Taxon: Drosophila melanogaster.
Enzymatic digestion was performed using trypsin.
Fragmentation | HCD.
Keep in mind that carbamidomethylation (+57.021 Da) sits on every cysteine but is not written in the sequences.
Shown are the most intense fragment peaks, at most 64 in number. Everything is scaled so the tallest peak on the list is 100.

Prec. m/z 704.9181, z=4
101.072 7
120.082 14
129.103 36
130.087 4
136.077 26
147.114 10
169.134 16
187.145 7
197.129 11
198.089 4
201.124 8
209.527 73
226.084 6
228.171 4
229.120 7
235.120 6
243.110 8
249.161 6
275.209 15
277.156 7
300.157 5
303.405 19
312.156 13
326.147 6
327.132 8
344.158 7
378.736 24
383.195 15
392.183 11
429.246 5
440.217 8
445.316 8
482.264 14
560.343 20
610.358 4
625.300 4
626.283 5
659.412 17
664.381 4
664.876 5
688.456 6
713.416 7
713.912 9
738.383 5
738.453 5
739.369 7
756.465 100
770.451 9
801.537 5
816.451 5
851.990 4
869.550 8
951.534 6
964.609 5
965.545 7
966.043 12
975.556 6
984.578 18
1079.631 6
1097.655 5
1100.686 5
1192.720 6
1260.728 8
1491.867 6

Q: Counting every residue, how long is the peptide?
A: Length: 25 residues.

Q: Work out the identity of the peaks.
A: 101.072 a1, 129.103 y1-H2O, 130.087 y1-NH3, 136.077 Y immonium, 147.114 y1, 169.134 internal-PV-CO, 197.129 internal-PV, 201.124 internal-LD-CO, 226.084 b2-NH3, 228.171 internal-VK, 229.120 internal-LD, 235.120 internal-PH, 243.110 b2, 249.161 internal-IY-CO, 275.209 y2, 277.156 internal-IY, 300.157 internal-IGE, 312.156 internal-PVD, 326.147 b3-H2O, 327.132 b3-NH3, 344.158 b3, 378.736 y7 2+, 383.195 internal-PVDA, 392.183 internal-YLD, 440.217 b4-NH3, 445.316 y4, 482.264 internal-PVDAV, 560.343 y5, 610.358 internal-PVDAVK, 625.300 b6-H2O, 626.283 b6-NH3, 659.412 y6, 664.381 b12-NH3 2+, 664.876 b12-NH3 2+ iso1, 713.416 b13-H2O 2+, 713.912 b13-NH3 2+, 738.383 b7-H2O, 738.453 y7-H2O, 739.369 b7-NH3, 756.465 y7, 770.451 b14-NH3 2+, 851.990 b15-NH3 2+, 869.550 y8, 965.545 b17-H2O 2+, 966.043 b17-NH3 2+, 984.578 y9, 1079.631 b19 2+, 1097.655 y10, 1260.728 y11

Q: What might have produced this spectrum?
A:
- QNTIGELLKPHLVIYLDLPVDAVKK - 0.99

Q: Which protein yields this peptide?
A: NADH dehydrogenase [ubiquinone] 1 alpha subcomplex subunit 10, mitochondrial (ND-42, P91929), residues 220 to 244.